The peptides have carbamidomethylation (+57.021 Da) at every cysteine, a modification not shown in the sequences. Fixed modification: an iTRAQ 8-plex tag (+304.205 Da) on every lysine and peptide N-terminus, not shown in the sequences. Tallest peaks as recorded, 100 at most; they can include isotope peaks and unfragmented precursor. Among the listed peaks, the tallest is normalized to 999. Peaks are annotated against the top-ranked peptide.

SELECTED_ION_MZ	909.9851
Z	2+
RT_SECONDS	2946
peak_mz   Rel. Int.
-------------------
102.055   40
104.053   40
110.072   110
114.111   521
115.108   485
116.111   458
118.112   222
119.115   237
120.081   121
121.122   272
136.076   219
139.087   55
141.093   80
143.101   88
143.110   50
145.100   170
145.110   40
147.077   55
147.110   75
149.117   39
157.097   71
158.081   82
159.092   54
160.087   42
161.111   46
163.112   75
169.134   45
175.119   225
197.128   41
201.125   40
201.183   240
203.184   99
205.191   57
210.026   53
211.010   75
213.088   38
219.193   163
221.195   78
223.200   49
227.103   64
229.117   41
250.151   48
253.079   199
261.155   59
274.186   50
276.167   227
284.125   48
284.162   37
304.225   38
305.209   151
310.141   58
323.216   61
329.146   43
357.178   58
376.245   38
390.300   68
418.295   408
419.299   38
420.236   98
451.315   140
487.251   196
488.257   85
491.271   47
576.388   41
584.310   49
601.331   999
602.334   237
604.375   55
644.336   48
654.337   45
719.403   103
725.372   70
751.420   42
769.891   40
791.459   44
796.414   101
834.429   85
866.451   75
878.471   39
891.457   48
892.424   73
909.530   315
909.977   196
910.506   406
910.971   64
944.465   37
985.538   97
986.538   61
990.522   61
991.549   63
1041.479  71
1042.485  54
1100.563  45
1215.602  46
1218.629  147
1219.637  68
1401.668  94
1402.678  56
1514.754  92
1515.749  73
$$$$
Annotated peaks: y1 (175.119), y2 (276.167), y5 (601.331), y9 (985.538), y10 (1100.563), y11 (1215.602), y12 (1401.668), b1 (418.295), b2 (604.375), b3 (719.403), b4 (834.429), b5 (891.457), b6 (990.522), b8 (1218.629), y4-NH3 (487.251), y5-NH3 (584.310), a1 (390.300), a2 (576.388), prec 2+ (909.977), Imm-E (102.055), Imm-W (159.092), reporter (114.111), reporter (115.108), reporter (116.111), reporter (118.112), reporter (119.115), reporter (121.122), b1 isotope (419.299), y4-NH3 isotope (488.257), y5 isotope (602.334), y9 isotope (986.538), b8 isotope (1219.637), y12 isotope (1402.678)
Proposed sequence: LWDDGVIDPVETR
ID confidence: confident
Elemental formula: C74[13C]7H127N20[15N]O26 | Share of listed intensity explained: 52% | Cleavages seen: 9 of 12 | Neutral mass: 1817.956 Da

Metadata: Sampled organism(s): Penaeus vannamei. Conditions of this sample: material: hepatopancreas; treatment: white spot syndrome virus infection; time: 12 h post infection. Proteins were proteolysed with trypsin. The experiment used Q Exactive HF as its mass spectrometer.